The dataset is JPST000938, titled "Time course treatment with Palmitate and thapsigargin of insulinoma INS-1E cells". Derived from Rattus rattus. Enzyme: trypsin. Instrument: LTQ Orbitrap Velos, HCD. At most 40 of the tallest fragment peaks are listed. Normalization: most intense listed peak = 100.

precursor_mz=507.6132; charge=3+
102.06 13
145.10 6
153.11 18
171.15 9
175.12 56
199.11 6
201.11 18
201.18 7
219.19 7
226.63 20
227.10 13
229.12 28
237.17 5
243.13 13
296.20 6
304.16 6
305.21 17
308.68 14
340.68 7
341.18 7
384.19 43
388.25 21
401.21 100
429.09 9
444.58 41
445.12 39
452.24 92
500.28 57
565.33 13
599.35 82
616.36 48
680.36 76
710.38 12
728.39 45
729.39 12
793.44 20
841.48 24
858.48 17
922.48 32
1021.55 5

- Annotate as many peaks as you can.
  {"175.12": "y1 +R", "304.16": "y2 +E", "401.21": "y3 +P", "201.11": "y3++", "500.28": "y4 +V", "599.35": "y5 +V", "728.39": "y6 +E", "841.48": "y7 +L", "452.24": "b1 +(+304.21)-M(+15.99)", "565.33": "b2 +L", "680.36": "b3 +D", "793.44": "b4 +L", "922.48": "b5 +E", "1021.55": "b6 +V", "384.19": "y3-NH3", "710.38": "y6-H2O", "616.36": "b3-CH4SO", "858.48": "b5-CH4SO", "199.11": "internal-PE-CO", "227.10": "internal-PE", "229.12": "internal-LD", "243.13": "internal-LE", "296.20": "internal-VVP", "102.06": "immonium E", "305.21": "intact tag", "729.39": "y6 isotope"}

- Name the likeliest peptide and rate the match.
  1) (+304.21)-M(+15.99)LDLEVVPER 0.99